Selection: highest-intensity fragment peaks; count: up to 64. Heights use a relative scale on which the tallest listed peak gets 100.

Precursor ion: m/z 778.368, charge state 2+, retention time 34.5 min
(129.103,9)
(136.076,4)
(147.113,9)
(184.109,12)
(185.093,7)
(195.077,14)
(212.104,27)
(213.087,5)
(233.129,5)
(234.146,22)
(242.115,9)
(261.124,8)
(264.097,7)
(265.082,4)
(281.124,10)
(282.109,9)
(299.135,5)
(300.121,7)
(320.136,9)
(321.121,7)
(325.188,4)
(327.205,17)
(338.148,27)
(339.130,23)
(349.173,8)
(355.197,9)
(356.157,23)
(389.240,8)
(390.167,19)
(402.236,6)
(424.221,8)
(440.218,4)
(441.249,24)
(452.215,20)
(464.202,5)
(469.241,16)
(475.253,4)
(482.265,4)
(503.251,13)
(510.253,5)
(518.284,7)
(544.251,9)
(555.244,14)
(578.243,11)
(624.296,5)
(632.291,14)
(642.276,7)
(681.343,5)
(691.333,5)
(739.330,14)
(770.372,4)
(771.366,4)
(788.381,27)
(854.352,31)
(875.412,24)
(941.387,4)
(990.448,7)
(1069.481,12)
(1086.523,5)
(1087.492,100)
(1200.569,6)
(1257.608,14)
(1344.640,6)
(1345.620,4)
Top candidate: NPSGLPDSPLNDN[Deamidated]SK (high, 99%)
Chemical formula: C64H102N18O27
Explained intensity: 72%
Organism: Saccharomyces cerevisiae
Order not shown by the fragments: N1-P2
Annotated peaks: 129.103 y1-H2O | 147.113 y1 | 184.109 a2 | 185.093 int(PS) | 195.077 b2-NH3 | 212.104 b2 | 213.087 int(PD) | 234.146 y2 | 242.115 int(PSG) | 281.124 b3-H2O | 282.109 b3-NH3 | 299.135 b3 | 300.121 int(PDS) | 325.188 int(PLN) | 338.148 b4-H2O | 339.130 b4-NH3 | 349.173 y3 | 355.197 int(PSGL) | 356.157 b4 | 440.218 int(PLND) | 441.249 a5 | 452.215 b5-NH3 | 464.202 y4 | 469.241 b5 | 544.251 y10++ | 555.244 int(PLNDN[Deamidated]) | 578.243 y5 | 624.296 int(PDSPLN) | 642.276 int(PLNDN[Deamidated]S) | 691.333 y6 | 770.372 y7-H2O | 788.381 y7 | 875.412 y8 | 990.448 y9 | 1069.481 y10-H2O | 1087.492 y10 | 1200.569 y11 | 1257.608 y12 | 1344.640 y13

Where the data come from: The sample is from Saccharomyces cerevisiae. Recorded for this sample: material: mitochondria; genotype: wild type; method: Orbitrap Exploris 480, DDA positive mode. The peptides result from digestion with trypsin. Dissociation method: HCD.